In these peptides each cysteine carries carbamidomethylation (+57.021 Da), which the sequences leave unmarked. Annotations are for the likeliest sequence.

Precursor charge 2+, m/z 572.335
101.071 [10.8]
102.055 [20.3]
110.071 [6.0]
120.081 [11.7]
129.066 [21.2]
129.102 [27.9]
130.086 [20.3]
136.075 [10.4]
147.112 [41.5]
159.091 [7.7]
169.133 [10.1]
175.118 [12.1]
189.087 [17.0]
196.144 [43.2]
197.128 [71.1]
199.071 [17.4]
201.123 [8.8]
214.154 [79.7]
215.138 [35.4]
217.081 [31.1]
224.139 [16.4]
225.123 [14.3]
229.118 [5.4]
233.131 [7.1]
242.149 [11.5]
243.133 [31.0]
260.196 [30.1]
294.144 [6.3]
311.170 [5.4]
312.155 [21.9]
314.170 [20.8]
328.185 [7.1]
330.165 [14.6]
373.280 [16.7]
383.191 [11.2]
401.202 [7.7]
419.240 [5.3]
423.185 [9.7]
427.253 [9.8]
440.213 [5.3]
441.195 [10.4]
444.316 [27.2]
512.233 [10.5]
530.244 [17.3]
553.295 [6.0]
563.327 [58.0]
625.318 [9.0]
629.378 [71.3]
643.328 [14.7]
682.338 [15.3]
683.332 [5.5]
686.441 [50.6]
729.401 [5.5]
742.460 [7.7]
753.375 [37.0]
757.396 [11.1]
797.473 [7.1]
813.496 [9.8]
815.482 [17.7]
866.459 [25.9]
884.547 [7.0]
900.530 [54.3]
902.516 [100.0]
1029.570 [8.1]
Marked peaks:
147.112  y1+ +K
260.196  y2+ +L
373.280  y3+ +L
444.316  y4+ +A
686.441  y6+ +LE
815.482  y7+ +E
902.516  y8+ +S
242.149  b2+ +QI
129.102  y1-H2O+
130.086  y1-NH3+
797.473  y7-H2O+
224.139  b2-H2O+
225.123  b2-NH3+
311.170  b3-H2O+
312.155  b3-NH3+
440.213  b4-H2O+
441.195  b4-NH3+
553.295  b5-H2O+
682.338  b6-H2O+
753.375  b7-H2O+
866.459  b8-H2O+
101.071  a1+
214.154  a2+
563.327  precursor-H2O++
189.087  internal-SE-CO
199.071  internal-SE-H2O
201.123  internal-IS
215.138  internal-EL-CO
217.081  internal-SE
243.133  internal-EL
314.170  internal-LEA
330.165  internal-ISE
427.253  internal-LEAL
102.055  imm(E)
Candidate: QISELEALLK 99%
Modified residues: none
Elemental formula: C51H90N12O17
Cleavages seen: 7 of 9
Source protein: GRIP and coiled-coil domain-containing protein 2-like (LOC116301995, A0A6P8IJG5)
Protein positions: 2045-2054
Observed mass: 1142.655 Da
Order not fixed by the main ion series: Q1-I2, L5-E6

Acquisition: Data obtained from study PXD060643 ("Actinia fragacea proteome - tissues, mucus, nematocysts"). Material from Actinia fragacea was analysed. Experimental condition: material: nematocysts; extract: SDT buffer protein extract, trypsin digest. enzyme=trypsin. Which instrument? Q Exactive HF.